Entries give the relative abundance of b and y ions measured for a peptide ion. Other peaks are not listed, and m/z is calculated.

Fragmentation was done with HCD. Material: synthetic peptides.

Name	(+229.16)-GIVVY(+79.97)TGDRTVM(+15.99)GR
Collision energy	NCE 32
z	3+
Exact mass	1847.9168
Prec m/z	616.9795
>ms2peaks
175.1190/23% "y1"
232.1404/18% "y2"
287.1917/13% "b1"
368.2001/100% "y6++"
379.1758/11% "y3"
400.2757/29% "b2"
425.7136/26% "y7++"
454.2244/15% "y8++"
478.2442/7% "y4"
499.3441/54% "b3"
504.7482/16% "y9++"
579.2919/17% "y5"
598.4125/60% "b4"
635.8234/50% "b9++"
675.7972/9% "y11++"
686.3472/19% "b10++"
725.3314/21% "y12++"
735.8814/19% "b11++"
781.8735/6% "y13++"
809.3991/27% "b12++"
837.9099/20% "b13++"
841.4422/24% "b5"
942.4899/8% "b6"
999.5114/11% "b7"
1114.5383/33% "b8"
END

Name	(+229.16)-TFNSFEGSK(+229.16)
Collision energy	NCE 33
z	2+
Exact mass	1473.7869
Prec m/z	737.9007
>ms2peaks
331.2179/68% "b1"
376.2757/41% "y1"
463.3078/19% "y2"
478.2863/37% "b2"
520.3292/100% "y3"
592.3292/43% "b3"
649.3718/47% "y4"
679.3613/38% "b4"
796.4402/42% "y5"
826.4297/33% "b5"
883.4723/50% "y6"
955.4723/62% "b6"
997.5152/45% "y7"
1012.4937/18% "b7"
1099.5258/18% "b8"
1144.5836/63% "y8"
END

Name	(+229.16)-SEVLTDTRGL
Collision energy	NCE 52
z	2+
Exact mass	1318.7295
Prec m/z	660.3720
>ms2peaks
132.1019/9% "y1"
189.1234/8% "y2"
317.2022/31% "b1"
345.2245/10% "y3"
446.2448/100% "b2"
545.3132/50% "b3"
561.2991/2% "y5"
658.3973/13% "b4"
662.3468/3% "y6"
759.4450/2% "b5"
874.4719/5% "b6"
END